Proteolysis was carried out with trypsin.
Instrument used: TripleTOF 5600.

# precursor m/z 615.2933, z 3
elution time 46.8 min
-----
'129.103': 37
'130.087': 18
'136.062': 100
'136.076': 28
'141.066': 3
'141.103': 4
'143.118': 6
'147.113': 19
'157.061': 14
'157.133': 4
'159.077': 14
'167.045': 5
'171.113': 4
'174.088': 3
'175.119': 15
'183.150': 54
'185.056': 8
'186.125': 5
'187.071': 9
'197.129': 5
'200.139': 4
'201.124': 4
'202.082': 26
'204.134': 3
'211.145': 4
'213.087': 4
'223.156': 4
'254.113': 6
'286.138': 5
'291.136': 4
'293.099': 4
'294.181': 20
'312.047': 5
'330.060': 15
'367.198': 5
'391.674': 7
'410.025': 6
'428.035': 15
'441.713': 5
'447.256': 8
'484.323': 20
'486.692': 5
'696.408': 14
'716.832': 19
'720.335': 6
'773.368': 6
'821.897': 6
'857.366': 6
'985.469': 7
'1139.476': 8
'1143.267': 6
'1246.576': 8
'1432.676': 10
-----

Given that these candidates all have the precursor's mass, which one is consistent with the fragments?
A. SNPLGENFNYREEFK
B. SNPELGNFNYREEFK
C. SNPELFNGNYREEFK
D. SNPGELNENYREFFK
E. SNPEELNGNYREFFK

A, sequence SNPLGENFNYREEFK.

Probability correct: 0.99
Peak assignments: [(129.103, "y1-H2O"), (136.076, "imm. Y"), (202.082, "b2"), (294.181, "y2"), (147.113, "y1"), (716.832, "y11²⁺"), (130.087, "y1-NH3"), (1432.676, "y11"), (185.056, "b2-NH3"), (1246.576, "y9"), (985.469, "y7"), (821.897, "y13²⁺"), (773.368, "y12²⁺"), (174.088, "a2")]